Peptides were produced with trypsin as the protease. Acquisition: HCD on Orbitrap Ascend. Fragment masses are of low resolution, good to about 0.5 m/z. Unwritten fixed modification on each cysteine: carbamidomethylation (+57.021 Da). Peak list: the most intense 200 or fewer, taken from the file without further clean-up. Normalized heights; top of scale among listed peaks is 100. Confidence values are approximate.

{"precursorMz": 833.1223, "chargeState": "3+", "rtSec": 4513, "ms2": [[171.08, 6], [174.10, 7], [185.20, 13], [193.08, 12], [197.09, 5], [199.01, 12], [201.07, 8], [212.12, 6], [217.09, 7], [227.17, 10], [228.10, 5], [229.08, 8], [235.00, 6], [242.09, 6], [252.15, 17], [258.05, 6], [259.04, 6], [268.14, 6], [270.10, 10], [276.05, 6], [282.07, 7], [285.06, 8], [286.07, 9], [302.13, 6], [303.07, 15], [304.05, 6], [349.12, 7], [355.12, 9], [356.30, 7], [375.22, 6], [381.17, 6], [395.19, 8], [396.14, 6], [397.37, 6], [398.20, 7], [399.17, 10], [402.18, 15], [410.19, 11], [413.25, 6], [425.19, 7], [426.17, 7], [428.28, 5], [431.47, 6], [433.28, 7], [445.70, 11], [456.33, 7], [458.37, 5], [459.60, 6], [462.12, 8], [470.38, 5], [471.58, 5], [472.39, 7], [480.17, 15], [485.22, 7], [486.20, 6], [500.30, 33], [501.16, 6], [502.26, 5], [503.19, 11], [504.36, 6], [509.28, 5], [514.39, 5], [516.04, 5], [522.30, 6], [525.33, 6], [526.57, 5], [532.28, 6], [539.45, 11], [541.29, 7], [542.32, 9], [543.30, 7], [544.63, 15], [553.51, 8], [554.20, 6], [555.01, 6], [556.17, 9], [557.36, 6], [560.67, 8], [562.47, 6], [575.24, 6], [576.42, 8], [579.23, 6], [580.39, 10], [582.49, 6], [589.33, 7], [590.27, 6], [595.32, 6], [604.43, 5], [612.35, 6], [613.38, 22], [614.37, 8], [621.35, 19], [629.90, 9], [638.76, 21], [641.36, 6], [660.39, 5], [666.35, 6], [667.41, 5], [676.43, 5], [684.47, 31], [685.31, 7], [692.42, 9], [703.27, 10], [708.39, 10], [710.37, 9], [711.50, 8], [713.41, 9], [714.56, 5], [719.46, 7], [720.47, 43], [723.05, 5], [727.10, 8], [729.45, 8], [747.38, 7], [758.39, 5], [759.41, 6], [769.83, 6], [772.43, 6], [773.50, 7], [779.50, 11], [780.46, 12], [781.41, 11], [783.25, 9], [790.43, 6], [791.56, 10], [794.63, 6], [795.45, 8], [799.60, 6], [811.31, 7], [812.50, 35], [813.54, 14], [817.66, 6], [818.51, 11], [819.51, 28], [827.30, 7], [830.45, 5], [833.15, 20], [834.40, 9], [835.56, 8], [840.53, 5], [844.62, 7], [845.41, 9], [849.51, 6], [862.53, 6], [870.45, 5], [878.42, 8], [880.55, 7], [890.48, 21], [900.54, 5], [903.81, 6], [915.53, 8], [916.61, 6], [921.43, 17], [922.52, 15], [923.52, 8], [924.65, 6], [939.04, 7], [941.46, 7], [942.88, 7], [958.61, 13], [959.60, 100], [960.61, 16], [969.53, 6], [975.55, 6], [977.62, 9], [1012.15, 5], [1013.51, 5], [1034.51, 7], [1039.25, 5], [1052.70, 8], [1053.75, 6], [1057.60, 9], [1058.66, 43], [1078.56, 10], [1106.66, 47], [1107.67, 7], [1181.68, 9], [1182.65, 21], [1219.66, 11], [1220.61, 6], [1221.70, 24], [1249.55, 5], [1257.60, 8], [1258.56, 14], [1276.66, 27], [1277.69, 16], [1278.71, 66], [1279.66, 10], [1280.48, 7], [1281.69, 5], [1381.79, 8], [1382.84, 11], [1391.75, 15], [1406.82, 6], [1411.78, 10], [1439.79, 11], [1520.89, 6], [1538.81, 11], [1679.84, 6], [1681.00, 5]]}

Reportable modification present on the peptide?
Yes, namely a heavy SILAC label on R2 and a heavy SILAC label on R22.

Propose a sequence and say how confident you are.
LR(+10)DPEVVASELGYVFQAITLTR(+10) [0.99]

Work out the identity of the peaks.
* 185.20 = y1
* 252.15 = a2
* 268.14 = y2-H2O
* 286.07 = y2
* 395.19 = b3
* 399.17 = y3
* 410.19 = b7++
* 445.70 = b8++
* 500.30 = y4
* 501.16 = y4 isotope
* 613.38 = y5
* 614.37 = y5 isotope
* 621.35 = b5
* 629.90 = b12-H2O++
* 638.76 = b12++
* 684.47 = y6
* 685.31 = y6 isotope
* 692.42 = a6
* 720.47 = b13++ or b6
* 812.50 = y7
* 813.54 = y7 isotope
* 819.51 = b7
* 890.48 = b8
* 939.04 = y17++
* 959.60 = y8
* 960.61 = y8 isotope
* 977.62 = b9
* 1058.66 = y9
* 1078.56 = a10
* 1106.66 = b20++ or b10
* 1219.66 = b11
* 1220.61 = b11 isotope
* 1221.70 = y10
* 1276.66 = b12
* 1277.69 = b12 isotope
* 1278.71 = y11
* 1279.66 = y11 isotope
* 1391.75 = y12
* 1439.79 = b13
* 1520.89 = y13
* 1538.81 = b14

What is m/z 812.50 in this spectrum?
The ion observed at m/z 812.50 is y7. It represents the last 7 residues (QAITLTR), charge 1+.